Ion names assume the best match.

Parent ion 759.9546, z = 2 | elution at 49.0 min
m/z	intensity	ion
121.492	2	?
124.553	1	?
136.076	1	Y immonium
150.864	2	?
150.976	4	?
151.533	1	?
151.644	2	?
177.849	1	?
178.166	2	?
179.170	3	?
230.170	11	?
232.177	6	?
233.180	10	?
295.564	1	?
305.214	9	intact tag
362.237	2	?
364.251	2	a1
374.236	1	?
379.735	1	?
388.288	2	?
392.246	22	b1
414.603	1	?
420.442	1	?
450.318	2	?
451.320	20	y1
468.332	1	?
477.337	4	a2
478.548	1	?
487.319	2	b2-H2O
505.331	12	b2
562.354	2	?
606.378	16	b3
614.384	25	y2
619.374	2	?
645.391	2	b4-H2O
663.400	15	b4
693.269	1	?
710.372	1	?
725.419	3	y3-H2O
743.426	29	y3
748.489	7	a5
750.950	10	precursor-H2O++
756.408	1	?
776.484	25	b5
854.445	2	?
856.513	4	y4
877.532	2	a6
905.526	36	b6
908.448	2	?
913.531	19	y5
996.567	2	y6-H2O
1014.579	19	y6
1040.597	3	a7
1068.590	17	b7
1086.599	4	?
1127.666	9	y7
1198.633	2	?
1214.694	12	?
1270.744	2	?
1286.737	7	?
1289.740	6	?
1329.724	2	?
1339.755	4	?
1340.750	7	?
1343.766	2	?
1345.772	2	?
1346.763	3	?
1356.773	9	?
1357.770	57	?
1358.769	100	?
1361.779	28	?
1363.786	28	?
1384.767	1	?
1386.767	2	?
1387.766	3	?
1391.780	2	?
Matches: {"[TMTpro]-SLTGIEYK[TMTpro]": 0.90}
Elemental formula: C57[13C]14H117N11[15N]4O20
Monoisotopic mass: 1517.8950 Da
Mass error: -0.3 ppm
Explained intensity: 47%
Bond coverage: 7 of 7
Stretches of unproven order: none

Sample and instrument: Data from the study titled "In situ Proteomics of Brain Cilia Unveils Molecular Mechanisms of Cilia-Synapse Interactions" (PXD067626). Biological source: Mus musculus. The sample: extract: streptavidin-enriched biotinylated proteins; fraction: fraction 7. Protease: trypsin. Note that fragmentation was by HCD.